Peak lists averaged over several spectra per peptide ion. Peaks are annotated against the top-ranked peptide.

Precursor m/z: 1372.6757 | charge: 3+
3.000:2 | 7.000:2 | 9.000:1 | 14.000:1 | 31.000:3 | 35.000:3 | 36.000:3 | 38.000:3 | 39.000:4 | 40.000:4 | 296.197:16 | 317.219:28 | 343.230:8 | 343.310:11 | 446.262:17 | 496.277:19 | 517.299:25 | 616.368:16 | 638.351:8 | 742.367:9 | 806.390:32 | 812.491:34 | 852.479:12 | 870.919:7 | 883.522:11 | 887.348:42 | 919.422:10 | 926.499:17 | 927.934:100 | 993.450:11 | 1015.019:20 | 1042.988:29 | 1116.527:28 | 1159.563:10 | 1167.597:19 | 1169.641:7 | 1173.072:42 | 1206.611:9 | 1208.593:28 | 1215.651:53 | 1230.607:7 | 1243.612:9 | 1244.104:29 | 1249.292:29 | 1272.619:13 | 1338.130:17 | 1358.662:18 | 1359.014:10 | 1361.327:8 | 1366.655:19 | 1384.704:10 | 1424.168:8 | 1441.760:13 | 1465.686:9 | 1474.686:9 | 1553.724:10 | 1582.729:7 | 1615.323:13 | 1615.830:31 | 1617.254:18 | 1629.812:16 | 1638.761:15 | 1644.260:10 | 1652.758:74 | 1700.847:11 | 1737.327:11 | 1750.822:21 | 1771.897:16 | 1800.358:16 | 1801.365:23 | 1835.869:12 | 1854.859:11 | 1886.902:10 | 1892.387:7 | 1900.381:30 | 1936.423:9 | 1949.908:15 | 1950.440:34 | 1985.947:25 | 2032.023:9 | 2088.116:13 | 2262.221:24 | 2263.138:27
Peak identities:
- y3 +VAK, 317.219
- y4 +E, 446.262
- y5 +A, 517.299
- y6 +V, 616.368
- y8 +PV, 812.491
- y9 +A, 883.522
- y13, 1169.641
- y17, 1441.760
- y19 +GM, 1629.812
- y20 +A, 1700.847
- y21 +A, 1771.897
- y23 +FI, 2032.023
- y35 2+, 1615.323
- b8, 887.348
- b15 2+, 806.390
- b18 +GAD, 1854.859
- b18 2+, 927.934
- b19 +M, 1985.947
- b19 2+, 993.450
- b20 2+ +V, 1042.988
- b21 2+ +F, 1116.527
- b22 2+ +I, 1173.072
- b23 2+ +A, 1208.593
- b24 2+ +A, 1244.104
- b25 2+ +G, 1272.619
- b26 2+ +M, 1338.130
- b27 2+ +G, 1366.655
- b34 2+, 1617.254
- b35 2+ +A, 1652.758
- b37 2+ +PV, 1750.822
- b38 2+ +V, 1800.358
- b39 2+ +A, 1835.869
- b40 2+ +E, 1900.381
- b41 2+ +V, 1949.908
- b14-NH3, 1465.686
- b18-NH3 2+, 919.422
- b35-NH3 2+, 1644.260
- PVV internal, 296.197
- PVVAE internal, 496.277
- y35 2+ M+1, 1615.830
- b41 2+ M+1, 1950.440
Best hit: NAADEDRDALRAALEGADMVFIAAGMGGGTGTGAAPVVAEVAK, 90%
PTMs: none | Intensity explained: 67% | Protein's organism: Escherichia coli | Order not shown by the fragments: N1-D8, A9-E15, G16-D18, G28-T30, G31-A34, P36-V37, A42-K43

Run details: The biological material was derived from Escherichia coli. The experiment used HCD for fragmentation.